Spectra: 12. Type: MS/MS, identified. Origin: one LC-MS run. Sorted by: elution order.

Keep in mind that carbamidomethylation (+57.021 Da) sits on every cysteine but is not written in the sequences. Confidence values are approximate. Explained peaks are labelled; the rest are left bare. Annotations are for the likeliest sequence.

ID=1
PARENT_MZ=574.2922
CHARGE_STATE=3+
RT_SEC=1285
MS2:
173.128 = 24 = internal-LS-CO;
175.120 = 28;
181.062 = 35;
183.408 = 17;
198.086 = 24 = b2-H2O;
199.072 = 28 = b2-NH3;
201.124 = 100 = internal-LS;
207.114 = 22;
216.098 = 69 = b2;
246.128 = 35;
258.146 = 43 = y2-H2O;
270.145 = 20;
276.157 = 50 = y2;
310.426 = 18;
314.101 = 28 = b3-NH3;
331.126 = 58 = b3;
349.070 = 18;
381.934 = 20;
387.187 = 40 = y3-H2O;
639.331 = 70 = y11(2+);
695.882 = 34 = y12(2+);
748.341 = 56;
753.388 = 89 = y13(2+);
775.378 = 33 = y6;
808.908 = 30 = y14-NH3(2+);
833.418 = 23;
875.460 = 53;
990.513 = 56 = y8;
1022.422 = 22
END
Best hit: SQDLSSLSKEQIEEK
Posterior probability: 0.90
Alternative assignments: none
Bonds covered: 6 of 14

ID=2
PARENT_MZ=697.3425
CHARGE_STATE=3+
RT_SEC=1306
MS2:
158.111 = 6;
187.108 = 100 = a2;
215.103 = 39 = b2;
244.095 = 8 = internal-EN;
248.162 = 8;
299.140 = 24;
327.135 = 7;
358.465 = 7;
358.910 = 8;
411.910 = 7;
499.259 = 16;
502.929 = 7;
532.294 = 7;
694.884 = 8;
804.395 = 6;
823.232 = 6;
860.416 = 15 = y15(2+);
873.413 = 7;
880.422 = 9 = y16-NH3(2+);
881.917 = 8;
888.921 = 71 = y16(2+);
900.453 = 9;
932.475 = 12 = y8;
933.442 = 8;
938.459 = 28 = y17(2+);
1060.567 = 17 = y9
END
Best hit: DVVGGCDDLVKENDEGKLK
Posterior probability: 0.90
Alternative assignments: none
Bonds covered: 5 of 18

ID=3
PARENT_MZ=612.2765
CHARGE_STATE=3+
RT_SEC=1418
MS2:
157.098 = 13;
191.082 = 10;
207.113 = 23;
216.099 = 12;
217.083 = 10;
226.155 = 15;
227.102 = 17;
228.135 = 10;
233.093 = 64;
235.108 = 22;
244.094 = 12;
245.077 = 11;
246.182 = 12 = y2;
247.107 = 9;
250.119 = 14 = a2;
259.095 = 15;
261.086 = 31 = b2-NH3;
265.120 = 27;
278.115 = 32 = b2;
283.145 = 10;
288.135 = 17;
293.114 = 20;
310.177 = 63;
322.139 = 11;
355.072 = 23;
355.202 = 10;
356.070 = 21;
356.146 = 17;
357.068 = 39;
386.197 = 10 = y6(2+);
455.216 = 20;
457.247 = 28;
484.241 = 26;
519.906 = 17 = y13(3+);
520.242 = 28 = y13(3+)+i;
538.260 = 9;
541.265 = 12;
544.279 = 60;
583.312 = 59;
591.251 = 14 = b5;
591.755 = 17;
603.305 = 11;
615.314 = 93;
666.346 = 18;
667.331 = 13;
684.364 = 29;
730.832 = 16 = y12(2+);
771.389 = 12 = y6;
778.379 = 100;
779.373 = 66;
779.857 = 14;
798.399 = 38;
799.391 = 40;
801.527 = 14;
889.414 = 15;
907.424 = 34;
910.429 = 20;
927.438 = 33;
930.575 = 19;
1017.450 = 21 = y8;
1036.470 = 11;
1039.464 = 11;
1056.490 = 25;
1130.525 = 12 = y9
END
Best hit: YNPSENIMDHQEMVK
Posterior probability: 0.90
Alternative assignments: none
Bonds covered: 7 of 14
Apparently also in the isolation window: KPEEVTNEEYASFYK [z=3] - b2 226.155, y2 310.177, y3 457.247, b4 484.241, y4 544.279, b5 583.312, y5 615.314, y6 778.379, b7 798.399, y7 907.424, y8 1036.470, b9 1056.490

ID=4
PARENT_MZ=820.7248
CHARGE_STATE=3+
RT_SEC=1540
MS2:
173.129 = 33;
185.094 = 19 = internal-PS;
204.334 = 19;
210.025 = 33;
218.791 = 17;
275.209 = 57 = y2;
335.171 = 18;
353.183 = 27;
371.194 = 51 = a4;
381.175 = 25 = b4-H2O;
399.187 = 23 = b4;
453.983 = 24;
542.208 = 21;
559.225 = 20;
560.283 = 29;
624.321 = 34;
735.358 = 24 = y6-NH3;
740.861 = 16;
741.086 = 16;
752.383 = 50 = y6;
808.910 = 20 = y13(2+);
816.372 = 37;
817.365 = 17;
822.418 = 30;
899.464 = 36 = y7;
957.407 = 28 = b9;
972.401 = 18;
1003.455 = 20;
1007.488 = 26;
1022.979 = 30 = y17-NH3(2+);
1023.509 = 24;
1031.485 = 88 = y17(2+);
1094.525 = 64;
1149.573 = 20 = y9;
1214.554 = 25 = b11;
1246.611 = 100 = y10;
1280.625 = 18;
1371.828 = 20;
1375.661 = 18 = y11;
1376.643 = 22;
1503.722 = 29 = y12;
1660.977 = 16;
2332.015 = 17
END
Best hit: (pyro)-QSTVGNCNIKEPSYFQYADKK
Posterior probability: 0.90
Alternative assignments: none
Bonds covered: 9 of 20

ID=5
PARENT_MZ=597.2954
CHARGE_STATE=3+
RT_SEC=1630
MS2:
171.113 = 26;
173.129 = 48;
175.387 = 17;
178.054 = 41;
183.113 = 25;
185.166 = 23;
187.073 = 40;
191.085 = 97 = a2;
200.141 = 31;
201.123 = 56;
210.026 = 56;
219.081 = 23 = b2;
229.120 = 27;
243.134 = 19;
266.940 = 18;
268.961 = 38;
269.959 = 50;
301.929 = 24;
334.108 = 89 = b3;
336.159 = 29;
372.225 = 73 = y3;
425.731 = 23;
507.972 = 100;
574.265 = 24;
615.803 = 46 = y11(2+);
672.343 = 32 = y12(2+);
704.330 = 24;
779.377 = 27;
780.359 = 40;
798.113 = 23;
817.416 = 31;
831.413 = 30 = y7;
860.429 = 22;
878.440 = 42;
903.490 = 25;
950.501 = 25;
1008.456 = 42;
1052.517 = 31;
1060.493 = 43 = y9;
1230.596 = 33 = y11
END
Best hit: SMDLIGLNDDESKPQK
Posterior probability: 0.90
Alternative assignments: none
Bonds covered: 7 of 15

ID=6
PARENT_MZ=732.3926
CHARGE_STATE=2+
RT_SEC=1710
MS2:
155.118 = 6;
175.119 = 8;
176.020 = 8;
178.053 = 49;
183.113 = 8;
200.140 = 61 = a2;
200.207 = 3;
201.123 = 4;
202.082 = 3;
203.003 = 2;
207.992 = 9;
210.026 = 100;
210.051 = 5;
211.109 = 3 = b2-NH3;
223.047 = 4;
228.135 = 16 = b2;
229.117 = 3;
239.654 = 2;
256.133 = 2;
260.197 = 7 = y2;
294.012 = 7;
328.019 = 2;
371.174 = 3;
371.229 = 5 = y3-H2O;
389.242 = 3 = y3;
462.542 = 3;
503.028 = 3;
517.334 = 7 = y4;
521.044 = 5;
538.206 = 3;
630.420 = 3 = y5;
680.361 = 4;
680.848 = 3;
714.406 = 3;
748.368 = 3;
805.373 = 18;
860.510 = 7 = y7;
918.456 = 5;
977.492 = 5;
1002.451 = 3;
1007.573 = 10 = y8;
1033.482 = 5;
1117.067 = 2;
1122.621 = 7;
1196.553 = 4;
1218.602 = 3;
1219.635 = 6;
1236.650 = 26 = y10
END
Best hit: NINDFETLKELK
Posterior probability: 0.99
Alternative assignments: none
Bonds covered: 7 of 11

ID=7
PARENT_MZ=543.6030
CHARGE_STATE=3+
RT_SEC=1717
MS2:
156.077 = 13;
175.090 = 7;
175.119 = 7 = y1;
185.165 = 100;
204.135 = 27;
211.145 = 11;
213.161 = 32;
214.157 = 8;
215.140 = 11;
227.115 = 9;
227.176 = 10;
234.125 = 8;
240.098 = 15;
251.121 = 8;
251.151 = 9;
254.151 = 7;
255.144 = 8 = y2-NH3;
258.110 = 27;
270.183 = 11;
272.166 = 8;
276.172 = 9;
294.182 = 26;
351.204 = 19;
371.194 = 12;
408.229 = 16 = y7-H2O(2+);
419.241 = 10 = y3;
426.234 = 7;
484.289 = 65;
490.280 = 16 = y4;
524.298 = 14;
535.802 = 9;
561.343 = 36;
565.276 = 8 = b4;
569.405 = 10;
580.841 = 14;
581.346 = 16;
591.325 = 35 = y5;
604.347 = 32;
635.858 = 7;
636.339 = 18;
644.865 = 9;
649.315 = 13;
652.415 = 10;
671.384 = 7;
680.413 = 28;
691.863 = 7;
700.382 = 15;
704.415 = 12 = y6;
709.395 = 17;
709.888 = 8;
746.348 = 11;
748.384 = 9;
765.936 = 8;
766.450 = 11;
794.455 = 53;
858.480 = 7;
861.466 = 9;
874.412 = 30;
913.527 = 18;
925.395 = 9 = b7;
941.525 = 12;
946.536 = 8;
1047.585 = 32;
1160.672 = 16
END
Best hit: KCIYACELTAFPR
Posterior probability: 0.90
Alternative assignments: none
Bonds covered: 6 of 12
Apparently also in the isolation window: VLEQLTEQKPIFGK [z=3] - y2 204.135, b2 213.161, y3 351.204, y5 561.343, y8 946.536, y9 1047.585, y10 1160.672

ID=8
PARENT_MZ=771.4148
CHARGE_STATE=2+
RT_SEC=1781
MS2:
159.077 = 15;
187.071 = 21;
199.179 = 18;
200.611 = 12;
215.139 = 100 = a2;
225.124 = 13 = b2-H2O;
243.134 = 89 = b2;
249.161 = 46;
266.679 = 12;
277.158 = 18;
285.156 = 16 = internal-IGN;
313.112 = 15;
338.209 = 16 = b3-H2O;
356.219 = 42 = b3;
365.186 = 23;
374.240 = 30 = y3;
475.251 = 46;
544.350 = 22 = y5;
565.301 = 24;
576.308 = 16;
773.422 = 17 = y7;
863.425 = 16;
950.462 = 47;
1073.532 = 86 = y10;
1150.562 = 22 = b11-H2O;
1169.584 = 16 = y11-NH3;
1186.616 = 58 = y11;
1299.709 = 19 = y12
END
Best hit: EIIIGNENDGLLNK
Posterior probability: 0.90
Alternative assignments: none
Bonds covered: 6 of 13

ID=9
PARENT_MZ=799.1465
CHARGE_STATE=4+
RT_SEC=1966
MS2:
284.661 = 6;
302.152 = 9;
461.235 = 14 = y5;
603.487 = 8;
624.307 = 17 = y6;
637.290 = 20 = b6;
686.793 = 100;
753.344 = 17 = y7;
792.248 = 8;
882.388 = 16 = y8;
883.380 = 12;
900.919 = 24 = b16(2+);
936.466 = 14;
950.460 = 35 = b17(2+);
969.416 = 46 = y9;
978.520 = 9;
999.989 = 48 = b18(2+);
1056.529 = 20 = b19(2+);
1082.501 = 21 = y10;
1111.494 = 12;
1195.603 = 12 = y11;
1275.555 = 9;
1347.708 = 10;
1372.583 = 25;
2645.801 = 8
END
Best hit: SPSHEVLECALQTHPNVVIISEEYGAADK
Posterior probability: 0.90
Alternative assignments: none
Bonds covered: 10 of 28

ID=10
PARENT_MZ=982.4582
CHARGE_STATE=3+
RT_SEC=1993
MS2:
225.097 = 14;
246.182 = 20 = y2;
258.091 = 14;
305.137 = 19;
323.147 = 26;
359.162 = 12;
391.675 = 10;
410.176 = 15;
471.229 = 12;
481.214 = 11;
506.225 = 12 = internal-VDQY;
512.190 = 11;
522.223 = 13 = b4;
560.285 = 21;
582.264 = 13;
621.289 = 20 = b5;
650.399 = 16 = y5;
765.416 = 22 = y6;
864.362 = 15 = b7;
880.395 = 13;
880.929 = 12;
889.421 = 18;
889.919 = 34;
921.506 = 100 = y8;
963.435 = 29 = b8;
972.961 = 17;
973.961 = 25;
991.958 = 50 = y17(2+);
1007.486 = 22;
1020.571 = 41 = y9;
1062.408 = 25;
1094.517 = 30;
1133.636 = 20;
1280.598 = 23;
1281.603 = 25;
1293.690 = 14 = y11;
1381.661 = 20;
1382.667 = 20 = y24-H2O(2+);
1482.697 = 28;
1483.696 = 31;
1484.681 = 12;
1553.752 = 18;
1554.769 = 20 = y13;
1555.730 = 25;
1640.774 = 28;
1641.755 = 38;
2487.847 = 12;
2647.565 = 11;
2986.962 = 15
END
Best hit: YTEQVQDVPCGNTCCLVGVDQYIVK
Posterior probability: 0.99
Alternative assignments: none
Bonds covered: 11 of 24
Apparently also in the isolation window: NAHSATTWSGQYVGGAEAR [z=2] - b3 323.147, b4 410.176, b5 481.214, b6 582.264, y10 1007.486, y11 1094.517, y12 1280.598, y14 1482.697, y16 1640.774

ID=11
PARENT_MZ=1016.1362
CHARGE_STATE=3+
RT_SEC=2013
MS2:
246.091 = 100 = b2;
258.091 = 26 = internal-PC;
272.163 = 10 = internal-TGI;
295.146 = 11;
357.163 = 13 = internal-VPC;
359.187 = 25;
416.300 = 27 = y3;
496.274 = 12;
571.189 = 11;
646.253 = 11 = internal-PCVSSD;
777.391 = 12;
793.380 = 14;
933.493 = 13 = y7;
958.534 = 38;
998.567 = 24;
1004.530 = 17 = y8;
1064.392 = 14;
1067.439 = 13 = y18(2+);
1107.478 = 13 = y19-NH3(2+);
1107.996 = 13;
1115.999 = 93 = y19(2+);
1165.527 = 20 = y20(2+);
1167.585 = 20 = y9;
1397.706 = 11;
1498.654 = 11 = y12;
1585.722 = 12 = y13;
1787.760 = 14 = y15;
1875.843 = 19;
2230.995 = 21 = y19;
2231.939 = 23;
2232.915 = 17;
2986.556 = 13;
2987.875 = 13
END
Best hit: MNISTGIVPCVSSDSTDDYACLEDIRK
Posterior probability: 0.90
Alternative assignments: none
Bonds covered: 11 of 26

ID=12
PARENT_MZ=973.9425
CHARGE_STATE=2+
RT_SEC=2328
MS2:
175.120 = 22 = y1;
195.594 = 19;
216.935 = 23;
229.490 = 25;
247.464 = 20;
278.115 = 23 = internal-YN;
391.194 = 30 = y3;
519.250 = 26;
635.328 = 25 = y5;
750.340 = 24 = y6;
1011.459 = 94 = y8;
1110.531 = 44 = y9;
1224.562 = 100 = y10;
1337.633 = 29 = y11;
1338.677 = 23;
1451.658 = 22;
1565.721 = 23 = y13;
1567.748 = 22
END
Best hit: SMYNNLNVFNDMLSER
Posterior probability: 0.99
Alternative assignments: none
Bonds covered: 9 of 15

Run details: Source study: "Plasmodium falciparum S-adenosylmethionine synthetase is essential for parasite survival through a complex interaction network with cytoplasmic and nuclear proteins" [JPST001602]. Conditions of this sample: organism: Plasmodium falciparum; strain: NF54; extract: streptavidin pull-down of biotinylated proteins; method: nanoLC-MS/MS Orbitrap Exploris 480 DDA positive mode. The peptides come from proteins digested with trypsin. Fragmentation: HCD.